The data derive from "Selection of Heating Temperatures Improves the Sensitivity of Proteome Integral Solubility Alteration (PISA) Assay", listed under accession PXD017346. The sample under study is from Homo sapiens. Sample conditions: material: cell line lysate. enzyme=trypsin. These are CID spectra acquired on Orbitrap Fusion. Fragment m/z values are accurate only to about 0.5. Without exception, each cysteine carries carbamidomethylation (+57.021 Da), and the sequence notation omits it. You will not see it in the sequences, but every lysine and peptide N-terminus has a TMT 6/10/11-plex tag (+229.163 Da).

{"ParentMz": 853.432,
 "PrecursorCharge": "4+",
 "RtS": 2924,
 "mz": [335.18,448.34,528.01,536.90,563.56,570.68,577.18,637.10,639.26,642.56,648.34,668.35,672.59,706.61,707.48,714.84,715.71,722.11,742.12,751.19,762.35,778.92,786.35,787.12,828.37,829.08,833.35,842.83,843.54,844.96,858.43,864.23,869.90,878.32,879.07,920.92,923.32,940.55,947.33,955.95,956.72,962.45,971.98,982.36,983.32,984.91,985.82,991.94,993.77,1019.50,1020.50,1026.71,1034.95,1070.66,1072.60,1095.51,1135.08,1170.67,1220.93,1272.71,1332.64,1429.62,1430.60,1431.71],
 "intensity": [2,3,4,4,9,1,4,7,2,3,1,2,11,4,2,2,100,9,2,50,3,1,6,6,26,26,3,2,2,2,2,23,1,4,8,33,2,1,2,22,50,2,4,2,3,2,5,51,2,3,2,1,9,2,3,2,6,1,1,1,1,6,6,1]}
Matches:
  QNAVTDLTAEAVNVAIAAPPSEGEANAELCR	99%
Molecular formula: C140[13C]4H237N40[15N]O52S
Monoisotopic mass: 3409.6987 Da
Explained intensity: 69%
Bonds covered: 15 of 30
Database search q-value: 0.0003
Protein's organism: Homo sapiens
Ion assignments: y_3 448.34, b_9-H2O(2+) 563.56, y_4 577.18, b_4 642.56, b_11(2+) 672.59, y_13(2+) 715.71, b_12(2+) 722.11, y_14(2+) 751.19, y_6 762.35, y_15(2+) 786.35, b_14(2+) 828.37, y_7 833.35, y_16(2+) 842.83, b_15(2+) 864.23, y_17(2+) 878.32, b_16(2+) 920.92, b_17(2+) 955.95, y_8 962.45, b_18(2+) 991.94, y_9 1019.50, y_9 M+1 1020.50, y_20(2+) 1034.95, b_8 1072.60, y_13 1429.62, y_13 M+1 1430.60